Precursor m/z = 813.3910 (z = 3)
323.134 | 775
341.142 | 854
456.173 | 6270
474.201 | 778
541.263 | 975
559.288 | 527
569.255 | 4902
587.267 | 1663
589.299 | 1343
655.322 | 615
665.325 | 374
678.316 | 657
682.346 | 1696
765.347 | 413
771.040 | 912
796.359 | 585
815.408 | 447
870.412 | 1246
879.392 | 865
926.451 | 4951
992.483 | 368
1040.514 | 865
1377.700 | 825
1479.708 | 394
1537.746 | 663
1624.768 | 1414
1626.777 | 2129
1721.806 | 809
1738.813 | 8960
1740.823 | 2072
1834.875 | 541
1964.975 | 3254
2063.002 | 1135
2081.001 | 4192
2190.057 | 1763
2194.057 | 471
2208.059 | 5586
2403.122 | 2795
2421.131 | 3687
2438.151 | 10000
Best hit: ETQDLLNSC(+57.02)TVK(+57.02)LNSC(+57.02)LEEK
ID confidence: 0.90
Lower-ranked matches: none in contention
Modifications: carbamidomethylation on C9, carbamidomethylation on K12 and carbamidomethylation on C16; Elemental formula: C99H168N28O39S2; Calculated mass: 2437.1465 Da; Precursor error: +1.9 ppm; Bonds covered: 13 of 19; Precursor neutral mass: 2437.151 Da; Residues whose order the peaks leave open: E1-T2, T10-V11, C16-K20
Identified fragments:
b3-H2O: 341.142
b4-H2O: 456.173
b5-H2O: 569.255
b5: 587.267
y9 2+: 589.299
y5: 678.316
b6-H2O: 682.346
y6: 765.347
y7: 879.392
y15 2+: 926.451
y8: 992.483
y17 2+: 1040.514
y11: 1377.700
y12: 1537.746
y13: 1624.768
y14-NH3: 1721.806
y14: 1738.813
y15-NH3: 1834.875
y16: 1964.975
y17-NH3: 2063.002
y18-H2O: 2190.057
y18: 2208.059
precursor: 2438.151

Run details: Sample organism: Flavobacterium johnsoniae. Digested with trypsin. The instrument was timsTOF Pro.